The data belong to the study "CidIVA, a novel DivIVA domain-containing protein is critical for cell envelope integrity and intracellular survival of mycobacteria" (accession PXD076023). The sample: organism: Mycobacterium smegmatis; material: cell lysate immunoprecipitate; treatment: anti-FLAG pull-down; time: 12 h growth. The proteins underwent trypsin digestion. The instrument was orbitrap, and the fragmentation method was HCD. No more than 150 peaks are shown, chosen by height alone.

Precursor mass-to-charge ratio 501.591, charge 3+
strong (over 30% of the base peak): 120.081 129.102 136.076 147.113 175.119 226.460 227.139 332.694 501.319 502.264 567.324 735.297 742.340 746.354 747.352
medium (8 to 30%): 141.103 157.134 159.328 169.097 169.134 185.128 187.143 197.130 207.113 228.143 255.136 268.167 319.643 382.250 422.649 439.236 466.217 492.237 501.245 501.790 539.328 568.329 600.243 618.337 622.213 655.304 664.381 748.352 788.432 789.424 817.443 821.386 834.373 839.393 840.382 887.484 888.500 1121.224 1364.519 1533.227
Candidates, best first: {"LARPEPPSTDYTR": 0.99}
PTMs: none | Molecular formula: C65H103N19O22 | Bond coverage: 7 of 12
Matched peaks: immonium Y = 136.076; a2 = 157.134; y1 = 175.119; b2 = 185.128; y5-NH3²⁺ = 319.643; b6²⁺ = 332.694; y3 = 439.236; a5 = 539.328; b5 = 567.324; b5 isotope = 568.329; y5 = 655.304; b6 = 664.381; y6 = 742.340; y7-H2O = 821.386; y7 = 839.393